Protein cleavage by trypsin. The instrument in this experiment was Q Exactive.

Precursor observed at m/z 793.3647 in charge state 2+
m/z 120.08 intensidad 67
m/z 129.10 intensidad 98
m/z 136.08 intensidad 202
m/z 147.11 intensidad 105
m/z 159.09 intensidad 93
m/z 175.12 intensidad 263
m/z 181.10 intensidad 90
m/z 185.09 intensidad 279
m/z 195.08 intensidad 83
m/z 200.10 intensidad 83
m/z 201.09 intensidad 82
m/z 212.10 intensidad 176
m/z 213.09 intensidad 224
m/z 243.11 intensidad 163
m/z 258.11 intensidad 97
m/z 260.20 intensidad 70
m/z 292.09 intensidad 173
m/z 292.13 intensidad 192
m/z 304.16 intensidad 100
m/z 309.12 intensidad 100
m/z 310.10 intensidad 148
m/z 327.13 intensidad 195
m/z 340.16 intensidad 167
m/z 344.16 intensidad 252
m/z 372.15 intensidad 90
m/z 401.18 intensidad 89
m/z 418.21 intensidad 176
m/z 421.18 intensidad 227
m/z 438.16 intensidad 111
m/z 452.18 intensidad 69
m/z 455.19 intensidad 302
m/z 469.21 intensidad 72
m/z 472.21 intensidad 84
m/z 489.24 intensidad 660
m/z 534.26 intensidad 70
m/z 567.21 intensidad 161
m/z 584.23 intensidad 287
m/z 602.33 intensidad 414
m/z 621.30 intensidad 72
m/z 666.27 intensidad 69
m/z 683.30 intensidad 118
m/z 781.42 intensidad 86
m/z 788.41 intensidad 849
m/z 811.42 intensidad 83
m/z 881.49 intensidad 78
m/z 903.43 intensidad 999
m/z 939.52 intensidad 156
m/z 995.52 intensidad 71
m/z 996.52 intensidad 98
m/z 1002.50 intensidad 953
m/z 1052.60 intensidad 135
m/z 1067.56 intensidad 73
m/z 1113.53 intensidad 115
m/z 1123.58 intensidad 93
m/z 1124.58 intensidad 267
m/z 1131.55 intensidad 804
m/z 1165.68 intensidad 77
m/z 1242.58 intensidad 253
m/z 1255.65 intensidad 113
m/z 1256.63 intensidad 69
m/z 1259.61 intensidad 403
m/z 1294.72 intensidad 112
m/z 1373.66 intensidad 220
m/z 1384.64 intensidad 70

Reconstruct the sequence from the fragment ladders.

Neutral mass 1584.715 Da (precursor m/z 793.3647, 2+).

The y ions, taken from the C-terminus, build up from water plus a proton (19.018):
y1 175.12: +156.10 = R
y2 304.16: +129.04 = E
y3 418.21: +114.05 = N
y4 489.24: +71.03 = A
y5 602.33: +113.09 = L/I
y6 788.41: +186.08 = W
y7 903.43: +115.02 = D
y8 1002.50: +99.07 = V
y9 1131.55: +129.05 = E
y10 1259.61: +128.06 = Q
y11 1373.66: +114.05 = N
From the final y ion to the whole peptide (MH+): 212.06 = maybe D + P; order not shown

Beginning at a proton (1.007), read the b ions from the N-terminus:
b2 213.09: +212.08 = maybe D + P; order not shown
b3 327.13: +114.04 = N
b4 455.19: +128.06 = Q
b5 584.23: +129.04 = E
b6 683.30: +99.07 = V

Result: <212.08>NQEVDWLANER, incomplete where a mass is shown. L stands for leucine or isoleucine, which have the same mass.

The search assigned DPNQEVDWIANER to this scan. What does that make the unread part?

DP weighs 212.080, for the gap of 212.08.
The peptide's calculated mass is 1584.717 Da.

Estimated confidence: confident, 99%
Annotated peaks:
m/z 175.12: y1
m/z 304.16: y2
m/z 418.21: y3
m/z 489.24: y4
m/z 602.33: y5
m/z 788.41: y6
m/z 903.43: y7
m/z 1002.50: y8
m/z 1131.55: y9
m/z 1259.61: y10
m/z 1373.66: y11
m/z 213.09: b2
m/z 327.13: b3
m/z 455.19: b4
m/z 584.23: b5
m/z 683.30: b6
m/z 401.18: y3-NH3
m/z 472.21: y4-NH3
m/z 1113.53: y9-H2O
m/z 1242.58: y10-NH3
m/z 621.30: y10-H2O²⁺
m/z 195.08: b2-H2O
m/z 309.12: b3-H2O
m/z 310.10: b3-NH3
m/z 438.16: b4-NH3
m/z 567.21: b5-NH3
m/z 666.27: b6-NH3
m/z 185.09: a2
m/z 212.10: PN internal
m/z 243.11: NQ internal
m/z 258.11: QE internal
m/z 340.16: PNQ internal
m/z 372.15: NQE internal
m/z 469.21: PNQE internal
m/z 159.09: imm(W)
Likely interfering peptide: GAAEMGADVAITYASR (2+), giving b3 200.10, y7 781.42, y9 995.52, y11 1123.58